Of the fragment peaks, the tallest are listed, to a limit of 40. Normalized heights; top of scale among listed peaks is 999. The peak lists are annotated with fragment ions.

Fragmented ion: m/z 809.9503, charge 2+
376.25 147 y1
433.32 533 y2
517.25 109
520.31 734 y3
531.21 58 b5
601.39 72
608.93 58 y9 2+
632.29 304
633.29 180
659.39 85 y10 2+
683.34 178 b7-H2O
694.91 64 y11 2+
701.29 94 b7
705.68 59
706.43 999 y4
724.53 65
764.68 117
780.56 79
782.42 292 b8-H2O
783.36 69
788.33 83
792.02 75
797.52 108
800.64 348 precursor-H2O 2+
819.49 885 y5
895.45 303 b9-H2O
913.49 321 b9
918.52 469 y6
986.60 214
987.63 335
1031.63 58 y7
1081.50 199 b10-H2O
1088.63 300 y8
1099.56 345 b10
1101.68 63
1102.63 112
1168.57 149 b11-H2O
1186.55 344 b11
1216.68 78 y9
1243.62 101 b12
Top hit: TEATQGLVLWSGK[TMT6plex]
Certainty: 99%
Calculated mass: 1617.8929 Da
Error: -4.2 ppm
Intensity explained: 78%
Bond coverage: 11 of 12
Source protein: Agrin (AGRN, O00468)
Protein's organism: Homo sapiens

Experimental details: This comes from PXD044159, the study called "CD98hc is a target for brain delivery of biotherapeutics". Taxon: Homo sapiens. Digest: trypsin. Mass spectrometer Orbitrap Fusion, fragmentation CID. Fragment m/z values are accurate only to about 0.5.